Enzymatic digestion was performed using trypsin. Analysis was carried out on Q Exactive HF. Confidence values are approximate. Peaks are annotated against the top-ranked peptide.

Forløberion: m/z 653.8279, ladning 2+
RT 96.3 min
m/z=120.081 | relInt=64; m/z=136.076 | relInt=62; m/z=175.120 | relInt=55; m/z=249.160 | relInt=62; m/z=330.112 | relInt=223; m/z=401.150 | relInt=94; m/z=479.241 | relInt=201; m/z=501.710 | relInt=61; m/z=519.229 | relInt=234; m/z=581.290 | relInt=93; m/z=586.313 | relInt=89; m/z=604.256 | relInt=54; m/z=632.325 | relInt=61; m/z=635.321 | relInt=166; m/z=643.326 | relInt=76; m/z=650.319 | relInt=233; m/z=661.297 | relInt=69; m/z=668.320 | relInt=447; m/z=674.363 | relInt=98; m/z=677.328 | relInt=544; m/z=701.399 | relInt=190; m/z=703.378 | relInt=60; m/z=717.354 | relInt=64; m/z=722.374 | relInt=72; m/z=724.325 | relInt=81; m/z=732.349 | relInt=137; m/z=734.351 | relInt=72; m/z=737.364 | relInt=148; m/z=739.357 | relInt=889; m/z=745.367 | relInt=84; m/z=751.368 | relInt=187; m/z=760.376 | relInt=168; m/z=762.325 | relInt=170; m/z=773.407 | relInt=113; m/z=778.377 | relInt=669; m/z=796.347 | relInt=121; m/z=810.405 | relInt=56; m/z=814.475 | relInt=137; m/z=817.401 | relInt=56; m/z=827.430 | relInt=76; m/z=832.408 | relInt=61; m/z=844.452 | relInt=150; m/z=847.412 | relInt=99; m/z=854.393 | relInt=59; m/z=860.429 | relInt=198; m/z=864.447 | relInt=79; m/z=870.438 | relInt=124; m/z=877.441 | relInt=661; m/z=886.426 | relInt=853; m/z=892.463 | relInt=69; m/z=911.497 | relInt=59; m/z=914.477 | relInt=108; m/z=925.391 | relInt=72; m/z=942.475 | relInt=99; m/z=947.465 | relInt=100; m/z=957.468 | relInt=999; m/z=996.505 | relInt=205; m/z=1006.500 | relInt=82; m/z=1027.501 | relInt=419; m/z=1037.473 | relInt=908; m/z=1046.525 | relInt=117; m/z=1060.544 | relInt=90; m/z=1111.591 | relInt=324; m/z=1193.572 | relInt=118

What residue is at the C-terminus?
That is arginine (R).

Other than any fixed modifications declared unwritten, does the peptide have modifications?
Yes; carbamidomethylation on C4.

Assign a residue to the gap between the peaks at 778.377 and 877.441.
The gap comes to 99.064. The residue that fits is valine (V), residue mass 99.068.

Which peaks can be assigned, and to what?
y1 = 175.120, y5 = 677.328, y6 = 778.377, y7 = 877.441, y8 = 1037.473, y10 = 1193.572, y7-NH3 = 860.429, F immonium = 120.081

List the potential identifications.
LGVC(+57.02)VTPEFER
P(correct): 99%
Other contenders: none